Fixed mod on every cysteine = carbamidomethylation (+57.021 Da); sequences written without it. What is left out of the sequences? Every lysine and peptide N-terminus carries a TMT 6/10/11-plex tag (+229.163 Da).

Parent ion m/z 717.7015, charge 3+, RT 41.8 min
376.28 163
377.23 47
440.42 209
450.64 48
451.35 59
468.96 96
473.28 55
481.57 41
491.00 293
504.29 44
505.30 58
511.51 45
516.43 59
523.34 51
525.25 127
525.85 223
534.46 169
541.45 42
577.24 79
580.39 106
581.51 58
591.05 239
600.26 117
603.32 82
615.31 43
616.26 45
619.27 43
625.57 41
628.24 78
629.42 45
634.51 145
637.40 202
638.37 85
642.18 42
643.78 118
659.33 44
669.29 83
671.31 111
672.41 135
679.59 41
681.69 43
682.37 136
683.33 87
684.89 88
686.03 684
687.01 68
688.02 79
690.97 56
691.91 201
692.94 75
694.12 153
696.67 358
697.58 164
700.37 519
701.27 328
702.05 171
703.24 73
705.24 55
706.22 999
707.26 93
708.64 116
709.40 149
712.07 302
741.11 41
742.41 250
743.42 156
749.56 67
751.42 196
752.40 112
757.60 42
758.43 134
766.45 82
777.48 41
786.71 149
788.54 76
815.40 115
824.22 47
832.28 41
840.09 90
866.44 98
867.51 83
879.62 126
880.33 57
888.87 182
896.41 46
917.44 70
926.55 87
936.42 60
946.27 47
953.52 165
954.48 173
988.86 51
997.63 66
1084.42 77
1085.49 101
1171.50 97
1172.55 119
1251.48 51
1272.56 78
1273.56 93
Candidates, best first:
1. APSSVAHTSMSDNGGFK (0.99)
Elemental formula: C86[13C]8H149N23[15N]2O30S; Theoretical neutral mass: 2150.0832 Da; Cleavages seen: 12 of 16; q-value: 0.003; Precursor neutral mass: 2150.083 Da
Fragment assignments:
700.37: b12^2
712.07: precursor-H2O^3
491.00: b8^2
742.41: b6
591.05: b10-H2O^2
440.42: b7^2
637.40: y4
691.91: b12-H2O^2
751.42: y5
888.87: b16^2
534.46: b9^2
953.52: y7
376.28: y1
743.42: b6+i
786.71: b14^2
634.51: b11-H2O^2
525.25: b9-H2O^2
879.62: b7 or b16-H2O^2
752.40: y5+i
671.31: b5
580.39: y3
866.44: y6
1171.50: y9
638.37: y4+i
1272.56: y10
505.30: y2-H2O
523.34: y2
377.23: y1+i

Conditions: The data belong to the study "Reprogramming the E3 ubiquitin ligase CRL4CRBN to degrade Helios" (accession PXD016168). The sample under study is from Homo sapiens. Sample details: run type: fraction series; strain: Jurkat; material: cells; health: T-cell acute lymphoblastic leukemia cell line; time: 4 hours; tmt channels: vehicle (DMSO) x3, ALV1 1 µM, ALV2 1 µM; fraction: 1. The protease used was trypsin. Note that the data were acquired on Orbitrap Fusion Lumos with CID fragmentation. Fragment m/z values are accurate only to about 0.5.